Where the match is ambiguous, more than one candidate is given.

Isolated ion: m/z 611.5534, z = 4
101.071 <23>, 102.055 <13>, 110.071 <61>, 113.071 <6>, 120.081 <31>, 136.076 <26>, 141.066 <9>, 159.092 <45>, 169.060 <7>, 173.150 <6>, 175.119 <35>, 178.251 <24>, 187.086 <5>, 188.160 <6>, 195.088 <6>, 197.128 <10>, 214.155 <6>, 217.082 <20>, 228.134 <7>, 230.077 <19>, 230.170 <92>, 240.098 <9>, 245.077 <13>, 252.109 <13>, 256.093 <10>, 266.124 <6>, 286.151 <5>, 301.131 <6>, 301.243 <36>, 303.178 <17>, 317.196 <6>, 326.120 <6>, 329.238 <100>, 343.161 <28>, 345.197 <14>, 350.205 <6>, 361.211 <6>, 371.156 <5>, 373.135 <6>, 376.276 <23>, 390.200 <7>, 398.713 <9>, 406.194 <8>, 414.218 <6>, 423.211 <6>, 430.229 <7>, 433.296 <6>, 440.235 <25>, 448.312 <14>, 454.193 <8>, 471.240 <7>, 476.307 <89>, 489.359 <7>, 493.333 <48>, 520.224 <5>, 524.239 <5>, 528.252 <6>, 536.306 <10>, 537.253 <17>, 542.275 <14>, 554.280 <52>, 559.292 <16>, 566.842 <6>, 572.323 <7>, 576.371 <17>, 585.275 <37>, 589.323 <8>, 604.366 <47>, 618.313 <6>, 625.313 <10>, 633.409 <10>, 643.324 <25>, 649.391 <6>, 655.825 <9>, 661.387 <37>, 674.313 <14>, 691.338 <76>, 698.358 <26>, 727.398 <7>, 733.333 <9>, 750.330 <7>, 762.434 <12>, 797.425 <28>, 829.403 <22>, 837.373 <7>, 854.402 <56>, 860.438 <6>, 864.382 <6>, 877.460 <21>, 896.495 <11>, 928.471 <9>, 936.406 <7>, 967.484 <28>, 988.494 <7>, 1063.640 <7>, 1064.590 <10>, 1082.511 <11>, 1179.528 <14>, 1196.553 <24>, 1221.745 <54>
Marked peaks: y1 175.119; y2 303.178; y3 440.235; y4 554.280; y5 691.338; y6 854.402; y7 967.484; y8 1082.511; y9 1196.553; b1 329.238; b2 476.307; b3 604.366; b4 661.387; b5 762.434; b6 877.460; y2-NH3 286.151; y3-NH3 423.211; y4-NH3 537.253; y5-NH3 674.313; y6-NH3 837.373; y9-NH3 1179.528; b6-NH3 860.438; b7-H2O 988.494; a1 301.243; a2 448.312; a3 576.371; internal-TD 217.082; internal-LN 228.134; internal-ND 230.077; internal-DE 245.077; internal-HN 252.109; internal-HQ 266.124; internal-YH 301.131; internal-LND 343.161; internal-DEQ 373.135; imm(Q) 101.071; imm(E) 102.055; imm(H) 110.071; imm(F) 120.081; imm(Y) 136.076; cleaved tag 230.170
Peptide call: [TMT6plex]-VFQGTDEQLNDLYHNHQR
ID confidence: secure, 99%
Also possible: n/a
Modifications: a TMT 6/10/11-plex tag on the N-terminus; Precursor mass error: -1.4 ppm; Share of listed intensity explained: 61%; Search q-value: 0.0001; Protein match: DNA repair protein RAD50 (RAD50, Q92878); Residues: 296-313; Stretches of unproven order: E7-L9

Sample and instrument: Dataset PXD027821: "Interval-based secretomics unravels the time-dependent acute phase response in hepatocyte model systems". Species: Homo sapiens. Recorded for this sample: material: secretome (cell culture supernatant). Proteolysis was carried out with trypsin. Instrument used: Q Exactive.